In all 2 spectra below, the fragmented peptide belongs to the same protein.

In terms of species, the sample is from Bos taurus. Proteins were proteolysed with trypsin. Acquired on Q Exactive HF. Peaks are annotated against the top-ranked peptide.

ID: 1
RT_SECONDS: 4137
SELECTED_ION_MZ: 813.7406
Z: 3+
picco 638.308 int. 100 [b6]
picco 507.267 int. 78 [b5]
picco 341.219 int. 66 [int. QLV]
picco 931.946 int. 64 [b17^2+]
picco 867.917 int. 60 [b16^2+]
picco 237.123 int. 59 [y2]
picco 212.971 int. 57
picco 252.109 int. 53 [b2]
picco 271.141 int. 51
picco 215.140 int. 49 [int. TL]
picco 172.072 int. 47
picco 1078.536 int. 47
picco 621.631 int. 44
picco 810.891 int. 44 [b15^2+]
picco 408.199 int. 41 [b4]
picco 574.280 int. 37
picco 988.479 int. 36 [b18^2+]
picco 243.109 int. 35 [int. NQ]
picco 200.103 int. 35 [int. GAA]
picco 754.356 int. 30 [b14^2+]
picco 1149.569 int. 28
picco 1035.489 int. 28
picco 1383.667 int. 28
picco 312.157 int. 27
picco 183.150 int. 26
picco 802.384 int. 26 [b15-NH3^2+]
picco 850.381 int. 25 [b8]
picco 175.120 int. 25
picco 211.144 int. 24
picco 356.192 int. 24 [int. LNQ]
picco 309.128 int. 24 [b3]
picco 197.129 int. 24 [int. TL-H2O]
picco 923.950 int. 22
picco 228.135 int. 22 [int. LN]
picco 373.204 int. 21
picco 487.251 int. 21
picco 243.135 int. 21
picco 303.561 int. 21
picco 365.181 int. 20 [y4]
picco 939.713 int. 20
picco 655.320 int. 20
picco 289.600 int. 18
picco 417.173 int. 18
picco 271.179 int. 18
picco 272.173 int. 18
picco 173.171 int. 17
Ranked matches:
1. NHGVVMPDANKENTLNQLVGAAF (0.99)

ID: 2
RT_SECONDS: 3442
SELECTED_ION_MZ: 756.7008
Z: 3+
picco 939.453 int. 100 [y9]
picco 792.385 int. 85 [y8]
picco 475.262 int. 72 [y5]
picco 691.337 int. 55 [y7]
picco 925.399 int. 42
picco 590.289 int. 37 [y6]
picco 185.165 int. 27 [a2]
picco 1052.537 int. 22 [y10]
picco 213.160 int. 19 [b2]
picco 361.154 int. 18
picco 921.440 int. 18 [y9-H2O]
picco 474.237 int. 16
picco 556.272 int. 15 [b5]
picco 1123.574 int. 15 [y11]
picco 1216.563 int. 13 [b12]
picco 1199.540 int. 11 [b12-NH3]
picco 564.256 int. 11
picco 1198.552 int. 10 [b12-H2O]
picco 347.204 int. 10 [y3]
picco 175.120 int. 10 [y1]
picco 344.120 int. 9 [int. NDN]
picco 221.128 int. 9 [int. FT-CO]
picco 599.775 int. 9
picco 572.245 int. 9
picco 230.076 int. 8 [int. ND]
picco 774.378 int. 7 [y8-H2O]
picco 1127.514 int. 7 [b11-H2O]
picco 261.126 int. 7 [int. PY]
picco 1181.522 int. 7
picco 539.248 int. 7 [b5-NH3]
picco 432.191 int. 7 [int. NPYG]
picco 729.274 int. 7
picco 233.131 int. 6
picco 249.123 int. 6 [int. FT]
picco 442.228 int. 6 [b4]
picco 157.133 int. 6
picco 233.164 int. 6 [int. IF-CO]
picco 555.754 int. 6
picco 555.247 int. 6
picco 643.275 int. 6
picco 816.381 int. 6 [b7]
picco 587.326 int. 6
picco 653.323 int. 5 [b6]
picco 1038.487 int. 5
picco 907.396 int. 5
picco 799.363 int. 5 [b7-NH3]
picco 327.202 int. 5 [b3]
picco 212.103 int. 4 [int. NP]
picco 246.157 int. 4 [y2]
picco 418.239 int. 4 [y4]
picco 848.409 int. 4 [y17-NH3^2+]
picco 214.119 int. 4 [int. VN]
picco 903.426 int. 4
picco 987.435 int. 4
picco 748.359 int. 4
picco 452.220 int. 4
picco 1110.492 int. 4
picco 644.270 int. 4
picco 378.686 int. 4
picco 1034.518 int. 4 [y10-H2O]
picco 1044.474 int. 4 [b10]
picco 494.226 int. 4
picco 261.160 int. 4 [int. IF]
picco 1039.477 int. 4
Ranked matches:
1. IVNDNPYGNGTAIFTTN(deam)GATAR (0.99)

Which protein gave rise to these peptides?
Methylmalonate-semialdehyde/malonate-semialdehyde dehydrogenase [acylating], mitochondrial (ALDH6A1, Q07536).

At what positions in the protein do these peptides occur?
NHGVVMPDANKENTLNQLVGAAF (290-312), IVNDNPYGNGTAIFTTNGATAR (439-460).

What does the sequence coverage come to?
45 of 537 residues (8%).